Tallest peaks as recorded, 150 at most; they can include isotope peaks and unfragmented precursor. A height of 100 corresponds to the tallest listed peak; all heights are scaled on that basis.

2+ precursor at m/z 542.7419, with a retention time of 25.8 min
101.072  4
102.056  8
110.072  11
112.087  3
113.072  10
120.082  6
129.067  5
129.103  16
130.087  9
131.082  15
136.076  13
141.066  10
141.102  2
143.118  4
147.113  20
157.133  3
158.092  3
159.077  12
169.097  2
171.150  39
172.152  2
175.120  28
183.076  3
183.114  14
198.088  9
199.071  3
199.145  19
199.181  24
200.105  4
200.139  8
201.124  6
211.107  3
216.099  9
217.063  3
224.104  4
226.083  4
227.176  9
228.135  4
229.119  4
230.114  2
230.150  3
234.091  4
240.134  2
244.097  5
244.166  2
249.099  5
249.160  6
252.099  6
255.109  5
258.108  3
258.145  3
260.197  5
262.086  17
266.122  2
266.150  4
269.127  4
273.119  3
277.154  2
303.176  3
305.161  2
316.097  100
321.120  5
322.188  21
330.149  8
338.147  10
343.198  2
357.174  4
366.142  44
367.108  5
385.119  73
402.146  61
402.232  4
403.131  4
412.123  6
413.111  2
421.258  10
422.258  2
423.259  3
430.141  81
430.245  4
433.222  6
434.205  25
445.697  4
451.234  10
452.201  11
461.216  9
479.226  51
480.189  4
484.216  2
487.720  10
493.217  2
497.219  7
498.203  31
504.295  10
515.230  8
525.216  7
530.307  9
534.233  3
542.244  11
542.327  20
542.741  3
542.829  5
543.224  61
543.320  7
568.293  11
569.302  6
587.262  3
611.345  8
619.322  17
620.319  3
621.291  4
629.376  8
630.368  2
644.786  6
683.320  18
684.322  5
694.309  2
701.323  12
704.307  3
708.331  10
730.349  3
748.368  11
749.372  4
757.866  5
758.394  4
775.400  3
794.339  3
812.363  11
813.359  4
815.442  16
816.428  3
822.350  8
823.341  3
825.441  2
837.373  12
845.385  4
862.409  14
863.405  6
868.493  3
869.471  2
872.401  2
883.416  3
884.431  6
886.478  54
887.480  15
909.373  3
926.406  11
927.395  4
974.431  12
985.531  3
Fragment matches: y1 = 175.120, y2 = 322.188, y5 = 683.320, y5-CH4SO = 619.322, a2 = 131.082, y7-CH4SO = 862.409, b2 = 159.077, y6-CH4SO = 748.368, y7 = 926.406, y4 = 568.293, y6 = 812.363, b2-H2O = 141.066, y4-CH4SO = 504.295, y3 = 421.258, E immonium = 102.056, F immonium = 120.082, y7-CH4SO isotope = 863.405, y5 isotope = 684.322, b3-H2O = 255.109, y6-CH4SO isotope = 749.372, y6 isotope = 813.359, y1-NH3 = 158.092, y7-NH3 = 909.373, b3 = 273.119, p²⁺ = 542.741, p-NH3²⁺ = 534.233, R-NH3 immonium = 112.087, y2-NH3 = 305.161, y3 isotope = 422.258
Leading candidate: GTNEDM(+15.99)VFR (highly likely)
Modified residues: oxidation on M6; Chemical formula: C44H69N13O17S; Calculated monoisotopic mass: 1083.4655 Da; Precursor mass error: +3.4 ppm; From protein: EGF-like repeat and discoidin I-like domain-containing protein 3 (EDIL3, O43854); Neutral mass: 1083.469 Da; Order taken from the database: G1-T2
Probably co-isolated: VVAGEVQVQR [z=2] - b2 = 199.145, y2 = 303.176, y4 = 530.307, y5 = 629.376, y7 = 815.442, y8 = 886.478

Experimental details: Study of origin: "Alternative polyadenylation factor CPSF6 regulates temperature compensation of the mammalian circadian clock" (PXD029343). The sample was taken from Homo sapiens. Conditions of this sample: strain: U-2 OS; material: cells. The peptides come from proteins digested with trypsin. Fragmentation: HCD; instrument: Q Exactive HF.